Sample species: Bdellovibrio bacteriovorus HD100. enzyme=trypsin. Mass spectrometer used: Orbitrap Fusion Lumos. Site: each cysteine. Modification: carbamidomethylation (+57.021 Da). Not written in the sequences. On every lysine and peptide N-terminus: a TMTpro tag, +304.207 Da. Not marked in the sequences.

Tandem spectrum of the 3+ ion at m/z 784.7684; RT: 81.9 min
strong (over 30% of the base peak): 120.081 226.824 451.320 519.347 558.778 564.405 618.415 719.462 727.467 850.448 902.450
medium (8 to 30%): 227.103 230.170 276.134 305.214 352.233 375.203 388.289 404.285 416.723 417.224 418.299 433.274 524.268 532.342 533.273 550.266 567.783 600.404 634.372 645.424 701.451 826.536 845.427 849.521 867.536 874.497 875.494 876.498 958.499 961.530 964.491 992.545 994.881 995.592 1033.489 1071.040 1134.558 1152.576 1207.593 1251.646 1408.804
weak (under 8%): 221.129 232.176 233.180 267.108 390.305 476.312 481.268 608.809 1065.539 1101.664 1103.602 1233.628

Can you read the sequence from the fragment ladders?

With a charge of 3+, the precursor at m/z 784.7684 amounts to 2351.283 Da as a neutral molecule.

The y series goes from the C-terminus, and its starting value is water plus a proton (19.018):
y1 451.320: +432.302 = K(+304.21)
y2 564.405: +113.085 = L/I
y3 727.467: +163.062 = Y
y4 826.536: +99.069 = V
y6 1101.664: +275.128 = perhaps F + Q (order unknown)
Subtract the last y ion from the whole peptide (MH+): 1250.63 = a gap, left open

b ions in order from the N-terminus, measured from a proton (1.007):
b1 404.285: +403.278 = V with the terminal +304.21
b3 634.372: +230.087 = perhaps E + T (order unknown)
b5 850.448: +216.076 = perhaps D + T, or E + S (order unknown)
b6 964.491: +114.043 = N
b7 1065.539: +101.048 = T
b8 1152.576: +87.037 = S
b9 1251.646: +99.070 = V

Putting the steps together: V(230.087 Da)(216.076 Da)NTSV(275.128 Da)VYLK. This is not a full sequence. I and L are not distinguished.

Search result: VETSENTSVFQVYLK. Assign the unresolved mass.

ET accounts for the 230.087 gap (calc. 230.090).
SE accounts for the 216.076 gap (calc. 216.075).
FQ accounts for the 275.128 gap (calc. 275.127).
Peptide mass: 2351.287 Da (calculated).

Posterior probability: 99%
Labelled peaks:
- 451.320: y1
- 564.405: y2
- 727.467: y3
- 826.536: y4
- 1101.664: y6
- 404.285: b1
- 634.372: b3
- 850.448: b5
- 964.491: b6
- 1065.539: b7
- 1152.576: b8
- 1251.646: b9
- 1134.558: b8-H2O
- 1233.628: b9-H2O
- 375.203: VFQ internal
- 120.081: imm F
- 305.214: cleaved tag
Likely interfering peptide: QVINDSMDIMGGAGISMGPR [z=3] - b2 532.342, b3 645.424, y9 845.427, b5 874.497, y10 902.450, b6 961.530, y11 1033.489, b8 1207.593